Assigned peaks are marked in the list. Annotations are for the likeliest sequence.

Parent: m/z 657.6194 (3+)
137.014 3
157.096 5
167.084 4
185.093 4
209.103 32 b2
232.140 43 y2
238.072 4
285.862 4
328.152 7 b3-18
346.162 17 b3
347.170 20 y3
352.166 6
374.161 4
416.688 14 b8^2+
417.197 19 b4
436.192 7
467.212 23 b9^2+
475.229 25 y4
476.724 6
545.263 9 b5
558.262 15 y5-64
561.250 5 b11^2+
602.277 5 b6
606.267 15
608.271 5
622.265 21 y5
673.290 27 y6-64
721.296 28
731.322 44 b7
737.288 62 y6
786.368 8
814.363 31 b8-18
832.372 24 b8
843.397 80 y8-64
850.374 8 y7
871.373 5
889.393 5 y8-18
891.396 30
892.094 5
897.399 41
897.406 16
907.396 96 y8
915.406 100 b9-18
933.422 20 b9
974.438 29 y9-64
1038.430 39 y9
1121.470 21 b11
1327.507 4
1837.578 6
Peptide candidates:
  AHHAQGETTMGLDM(+15.99)QN(+0.98)GR, 0.99
Modifications: oxidation on M14 and deamidation on N16 | Elemental formula: C77H123N27O30S2 | Theoretical neutral mass: 1969.8371 Da | Error: -0.3 ppm

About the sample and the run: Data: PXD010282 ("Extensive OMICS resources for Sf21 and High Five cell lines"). Species in the dataset: Spodoptera frugiperda and Trichoplusia ni. The sample: strain: High Five; material: cells; extract: tryptic peptides, high pH reversed-phase prefractionated; method: MaxQuant Andromeda peak list, HCD FTMS. The digest was prepared with trypsin. The peak lists were processed by MaxQuant, which moves fragments of known charge to their 1+ m/z.